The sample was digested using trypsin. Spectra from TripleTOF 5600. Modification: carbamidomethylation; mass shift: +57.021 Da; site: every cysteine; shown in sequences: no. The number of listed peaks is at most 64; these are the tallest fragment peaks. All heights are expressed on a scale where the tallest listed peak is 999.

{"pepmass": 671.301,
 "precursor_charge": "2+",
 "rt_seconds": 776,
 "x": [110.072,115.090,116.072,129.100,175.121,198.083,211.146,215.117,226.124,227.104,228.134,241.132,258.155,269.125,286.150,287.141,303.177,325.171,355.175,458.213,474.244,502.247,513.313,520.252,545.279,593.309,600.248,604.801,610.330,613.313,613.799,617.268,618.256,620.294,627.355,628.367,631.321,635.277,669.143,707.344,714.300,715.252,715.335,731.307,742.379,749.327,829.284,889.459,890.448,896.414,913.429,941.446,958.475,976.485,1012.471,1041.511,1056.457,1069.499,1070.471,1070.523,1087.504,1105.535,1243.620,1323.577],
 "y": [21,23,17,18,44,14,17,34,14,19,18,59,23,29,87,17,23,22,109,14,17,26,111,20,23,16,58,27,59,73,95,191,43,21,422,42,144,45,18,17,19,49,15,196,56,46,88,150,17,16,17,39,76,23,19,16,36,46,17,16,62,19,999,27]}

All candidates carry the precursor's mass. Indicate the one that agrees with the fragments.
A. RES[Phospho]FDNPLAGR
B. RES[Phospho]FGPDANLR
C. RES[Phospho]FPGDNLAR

Candidate A.

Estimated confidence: 99%
Peak annotations:
175.121 → y1
215.117 → y2-NH3
258.155 → a2
269.125 → b2-NH3
286.150 → b2
303.177 → y3
355.175 → b3-H3PO4
502.247 → b4-H3PO4
513.313 → y5
610.330 → y6-NH3
617.268 → b5-H3PO4
627.355 → y6
715.252 → b5
731.307 → b6-H3PO4
742.379 → y7
829.284 → b6
889.459 → y8
941.446 → b8-H3PO4
958.475 → y9-H3PO4
1012.471 → b9-H3PO4
1056.457 → y9
1069.499 → b10-H3PO4
1087.504 → y10-H3PO4